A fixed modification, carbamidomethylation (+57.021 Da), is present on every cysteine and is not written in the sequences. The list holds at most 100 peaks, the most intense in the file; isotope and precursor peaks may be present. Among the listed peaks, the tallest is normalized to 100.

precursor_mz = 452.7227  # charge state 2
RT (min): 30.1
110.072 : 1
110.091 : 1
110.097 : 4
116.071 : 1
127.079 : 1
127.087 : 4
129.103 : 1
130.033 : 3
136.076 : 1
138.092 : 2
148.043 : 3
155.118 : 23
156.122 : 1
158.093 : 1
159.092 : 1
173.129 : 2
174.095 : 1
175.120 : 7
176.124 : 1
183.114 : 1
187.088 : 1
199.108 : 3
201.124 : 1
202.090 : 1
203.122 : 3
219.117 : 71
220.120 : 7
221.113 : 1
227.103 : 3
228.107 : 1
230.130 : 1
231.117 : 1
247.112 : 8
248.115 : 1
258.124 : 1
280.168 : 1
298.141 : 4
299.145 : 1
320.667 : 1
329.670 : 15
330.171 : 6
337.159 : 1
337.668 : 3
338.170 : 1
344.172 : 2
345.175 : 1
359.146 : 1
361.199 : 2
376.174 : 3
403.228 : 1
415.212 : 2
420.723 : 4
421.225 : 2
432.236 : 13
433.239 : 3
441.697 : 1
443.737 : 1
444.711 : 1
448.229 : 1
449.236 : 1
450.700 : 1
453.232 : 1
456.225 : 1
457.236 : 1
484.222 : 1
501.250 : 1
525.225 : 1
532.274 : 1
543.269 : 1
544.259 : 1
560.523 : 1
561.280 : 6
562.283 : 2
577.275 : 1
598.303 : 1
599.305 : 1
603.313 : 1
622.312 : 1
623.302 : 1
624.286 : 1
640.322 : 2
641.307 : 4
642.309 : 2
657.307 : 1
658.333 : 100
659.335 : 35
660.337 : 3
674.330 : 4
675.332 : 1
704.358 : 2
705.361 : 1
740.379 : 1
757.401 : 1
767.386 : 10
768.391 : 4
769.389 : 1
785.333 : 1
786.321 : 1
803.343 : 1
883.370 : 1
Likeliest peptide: M[Oxidation]VPEAWR 99%
Modifications: oxidation on M1 | Calculated monoisotopic mass: 903.4273 Da | Mass error: +3.9 ppm | Cleavages seen: 6 of 6 | Order not shown by the fragments: none
Peak annotations: 158.093 y_1-NH3; 159.092 Imm-W; 175.120 y_1; 176.124 y_1 isotope; 183.114 b_2-CH4SO; 199.108 internal-PE-CO; 219.117 a_2; 220.120 a_2 isotope; 227.103 internal-PE; 228.107 internal-PE isotope; 230.130 internal-AW-CO; 247.112 b_2; 248.115 b_2 isotope; 258.124 internal-AW; 280.168 b_3-CH4SO; 298.141 internal-PEA; 299.145 internal-PEA isotope; 320.667 y_5-H2O++; 329.670 y_5++; 330.171 y_5++ isotope; 344.172 y_2-NH3; 345.175 y_2-NH3 isotope; 361.199 y_2; 415.212 y_3-NH3; 420.723 parent-CH4SO++; 421.225 parent-CH4SO++ isotope; 432.236 y_3; 433.239 y_3 isotope; 484.222 internal-PEAW; 543.269 y_4-H2O; 561.280 y_4; 562.283 y_4 isotope; 640.322 y_5-H2O; 641.307 y_5-NH3; 642.309 y_5-NH3 isotope; 658.333 y_5; 659.335 y_5 isotope; 660.337 y_5 2nd isotope; 740.379 y_6-NH3; 757.401 y_6

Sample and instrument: The sample comes from Homo sapiens. Spectra were acquired by HCD fragmentation.